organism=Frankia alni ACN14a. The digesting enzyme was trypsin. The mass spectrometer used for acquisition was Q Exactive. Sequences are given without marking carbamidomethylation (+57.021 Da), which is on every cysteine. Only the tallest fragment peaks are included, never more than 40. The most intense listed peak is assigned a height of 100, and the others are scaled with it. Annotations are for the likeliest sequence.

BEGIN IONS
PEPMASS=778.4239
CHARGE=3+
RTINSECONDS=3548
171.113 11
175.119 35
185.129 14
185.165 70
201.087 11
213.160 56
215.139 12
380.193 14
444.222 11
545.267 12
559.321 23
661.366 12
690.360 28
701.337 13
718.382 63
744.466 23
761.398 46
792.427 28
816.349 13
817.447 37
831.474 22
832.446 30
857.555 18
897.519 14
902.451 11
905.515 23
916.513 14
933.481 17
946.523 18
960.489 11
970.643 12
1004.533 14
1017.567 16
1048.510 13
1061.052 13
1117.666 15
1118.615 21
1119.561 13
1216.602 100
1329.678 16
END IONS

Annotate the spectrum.
- y1, 175.12
- IA internal, 185.13
- a2, 185.17
- AE internal, 201.09
- b2, 213.16
- LEH internal, 380.19
- y5, 559.32
- y6, 690.36
- y7, 761.40
- y9, 933.48
- y18-NH3^2+, 960.49
- y10, 1048.51
- y20^2+, 1061.05
- b10, 1117.67
- y12, 1216.60
- y13, 1329.68

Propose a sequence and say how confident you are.
1. VIIAEVLEHLPADTAAMAEIAR	secure, 99%

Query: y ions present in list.
y1, y5, y6, y7, y9, y10, y12, y13 and y20.

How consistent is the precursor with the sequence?
m/z calculated: 778.4226. Resulting error: +1.6 ppm.

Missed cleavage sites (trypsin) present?
Count: 0.

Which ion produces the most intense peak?
That peak, m/z 1216.602, is y12: the last 12 residues (PADTAAMAEIAR), charge 1+.